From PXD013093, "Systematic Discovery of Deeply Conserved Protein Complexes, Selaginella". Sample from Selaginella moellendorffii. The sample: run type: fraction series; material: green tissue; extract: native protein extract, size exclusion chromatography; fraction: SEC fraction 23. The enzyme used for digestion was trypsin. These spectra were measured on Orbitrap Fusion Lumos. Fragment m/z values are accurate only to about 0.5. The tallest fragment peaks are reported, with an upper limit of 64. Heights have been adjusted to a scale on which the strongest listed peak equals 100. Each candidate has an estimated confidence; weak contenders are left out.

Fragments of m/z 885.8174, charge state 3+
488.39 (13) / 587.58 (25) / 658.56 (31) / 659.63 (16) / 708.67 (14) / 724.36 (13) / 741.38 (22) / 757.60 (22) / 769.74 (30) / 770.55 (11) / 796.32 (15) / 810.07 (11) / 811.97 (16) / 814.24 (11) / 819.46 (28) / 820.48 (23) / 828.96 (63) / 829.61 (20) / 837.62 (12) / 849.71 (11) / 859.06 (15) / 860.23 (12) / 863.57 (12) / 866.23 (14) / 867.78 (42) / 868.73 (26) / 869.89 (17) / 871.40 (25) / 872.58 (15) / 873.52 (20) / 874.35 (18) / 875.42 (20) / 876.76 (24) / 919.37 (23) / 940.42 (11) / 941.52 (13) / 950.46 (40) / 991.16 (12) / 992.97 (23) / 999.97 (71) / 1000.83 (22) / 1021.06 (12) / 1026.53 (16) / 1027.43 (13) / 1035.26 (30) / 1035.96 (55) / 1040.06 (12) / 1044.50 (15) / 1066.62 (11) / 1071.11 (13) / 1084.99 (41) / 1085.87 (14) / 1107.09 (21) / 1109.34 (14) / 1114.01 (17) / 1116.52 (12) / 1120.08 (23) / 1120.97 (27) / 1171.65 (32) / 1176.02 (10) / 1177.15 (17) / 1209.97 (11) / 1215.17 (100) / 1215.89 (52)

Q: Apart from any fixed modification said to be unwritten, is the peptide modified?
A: Nope.

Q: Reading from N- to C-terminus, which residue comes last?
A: The residue is arginine (R).

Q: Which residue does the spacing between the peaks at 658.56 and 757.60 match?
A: A gap of 99.04 fits valine (V), residue mass 99.07.

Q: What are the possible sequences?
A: NLSEEVFSIVGRDPLIEVAVALER (very strong)

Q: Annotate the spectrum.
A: y4 (488.39) | y5 (587.58) | y6 (658.56) | y6+i (659.63) | y13^2 (741.38) | y7 (757.60) | y14^2 (769.74) | b7 or y15^2 (819.46) | b15^2 (828.96) | y17^2 (919.37) | b17^2 (950.46) | y18^2 (992.97) | b18^2 or y9 (999.97) | b19^2 (1035.26) | b20^2 (1084.99) | y20^2 (1107.09) | y11 (1209.97)

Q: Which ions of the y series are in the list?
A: y4, y5, y6, y7, y11, y13, y14, y17, y18 and y20.